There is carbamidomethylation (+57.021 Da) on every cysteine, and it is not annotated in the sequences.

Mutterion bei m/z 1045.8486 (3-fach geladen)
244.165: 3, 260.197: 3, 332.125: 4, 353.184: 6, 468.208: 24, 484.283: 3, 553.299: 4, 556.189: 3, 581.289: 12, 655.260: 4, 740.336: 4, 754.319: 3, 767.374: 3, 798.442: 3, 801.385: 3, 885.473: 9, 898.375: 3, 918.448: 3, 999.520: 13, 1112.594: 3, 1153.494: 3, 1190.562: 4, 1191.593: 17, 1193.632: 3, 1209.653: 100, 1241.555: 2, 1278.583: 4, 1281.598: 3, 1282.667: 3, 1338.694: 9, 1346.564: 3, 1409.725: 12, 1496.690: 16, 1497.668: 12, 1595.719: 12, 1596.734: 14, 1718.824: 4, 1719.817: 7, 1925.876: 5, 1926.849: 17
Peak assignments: {"260.197": "y2", "484.283": "y4", "798.442": "y7", "885.473": "y8", "999.520": "y9", "1112.594": "y10", "1209.653": "y11", "1338.694": "y12", "1409.725": "y13", "353.184": "b3", "468.208": "b4", "581.289": "b5", "767.374": "b6", "1281.598": "b10", "1496.690": "b13", "1595.719": "b14", "1926.849": "b17", "740.336": "b13-NH3 2+", "553.299": "a5", "332.125": "int MAE", "1596.734": "b14 isotope"}
Possible peptides:
1. [Glu->pyro-Glu]-ELQDIWNDREASGVMAEPLNSSNLSHLK [medium, 75%]

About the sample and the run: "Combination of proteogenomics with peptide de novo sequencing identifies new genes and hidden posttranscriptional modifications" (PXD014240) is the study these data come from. Sample from Sordaria macrospora. Experimental condition: strain: R19027 (wild type); genotype: wild type; genome: PRJNA391581; material: mycelium; time: 7 days; medium: BMM liquid medium; method: trypsin digestion, pH 8. Peptides were generated by digestion with trypsin.